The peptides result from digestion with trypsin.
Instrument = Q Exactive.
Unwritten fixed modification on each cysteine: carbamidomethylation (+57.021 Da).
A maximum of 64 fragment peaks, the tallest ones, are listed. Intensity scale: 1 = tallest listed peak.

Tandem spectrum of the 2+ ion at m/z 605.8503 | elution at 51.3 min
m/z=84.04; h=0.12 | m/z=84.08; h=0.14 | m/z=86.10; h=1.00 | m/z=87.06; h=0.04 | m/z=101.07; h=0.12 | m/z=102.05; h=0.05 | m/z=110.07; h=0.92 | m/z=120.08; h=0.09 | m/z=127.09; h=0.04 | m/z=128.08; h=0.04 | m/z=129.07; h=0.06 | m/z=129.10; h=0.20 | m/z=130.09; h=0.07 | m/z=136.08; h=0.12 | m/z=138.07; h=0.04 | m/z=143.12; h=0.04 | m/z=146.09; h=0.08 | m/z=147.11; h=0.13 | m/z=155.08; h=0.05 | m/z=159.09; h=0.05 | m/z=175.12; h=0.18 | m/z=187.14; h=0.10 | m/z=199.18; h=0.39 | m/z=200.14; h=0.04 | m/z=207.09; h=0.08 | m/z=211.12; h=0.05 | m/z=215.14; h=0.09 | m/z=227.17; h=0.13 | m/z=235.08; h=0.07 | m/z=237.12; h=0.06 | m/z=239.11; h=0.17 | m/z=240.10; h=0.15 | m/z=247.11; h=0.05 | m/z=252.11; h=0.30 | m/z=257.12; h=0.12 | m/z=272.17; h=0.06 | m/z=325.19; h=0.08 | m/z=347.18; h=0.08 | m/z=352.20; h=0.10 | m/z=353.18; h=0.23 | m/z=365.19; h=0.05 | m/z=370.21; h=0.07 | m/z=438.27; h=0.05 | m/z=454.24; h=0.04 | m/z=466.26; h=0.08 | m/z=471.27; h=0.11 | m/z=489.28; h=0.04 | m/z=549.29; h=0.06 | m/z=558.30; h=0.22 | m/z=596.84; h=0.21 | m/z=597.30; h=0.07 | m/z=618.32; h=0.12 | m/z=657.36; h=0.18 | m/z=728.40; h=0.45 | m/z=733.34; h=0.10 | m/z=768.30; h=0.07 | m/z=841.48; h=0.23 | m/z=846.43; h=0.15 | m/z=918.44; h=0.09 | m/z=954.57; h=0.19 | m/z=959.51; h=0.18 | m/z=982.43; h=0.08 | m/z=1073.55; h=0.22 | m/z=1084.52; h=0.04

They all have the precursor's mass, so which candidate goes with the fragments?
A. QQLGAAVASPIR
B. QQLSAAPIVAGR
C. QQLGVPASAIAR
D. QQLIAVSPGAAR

QQLIAVSPGAAR, choice D. Matched b and y fragment ions: 5 for A, 5 for B, 5 for C and 9 for D.

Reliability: 0.99
Peaks accounted for: 86.10 (L/I immonium) | 728.40 (y8) | 199.18 (int. LI-CO) | 841.48 (y9) | 353.18 (b3-NH3) | 558.30 (y6) | 596.84 (prec-H2O 2+) | 954.57 (y10) | 657.36 (y7) | 175.12 (y1) | 239.11 (b2-H2O) | 240.10 (b2-NH3) | 227.17 (int. LI) | 257.12 (b2) | 101.07 (a1) | 84.04 (Q-NH3 immonium) | 471.27 (y5) | 352.20 (b3-H2O) | 466.26 (b4-NH3) | 370.21 (b3) | 129.07 (int. GA) | 155.08 (int. PG) | 454.24 (y5-NH3) | 127.09 (int. PG-CO)
Likely interfering peptide: HNLLDENLSR (2+, m/z 605.81): 252.11 (b2) | 365.19 (b3) | 489.28 (y4) | 618.32 (y5) | 733.34 (y6) | 846.43 (y7) | 959.51 (y8) | 1073.55 (y9)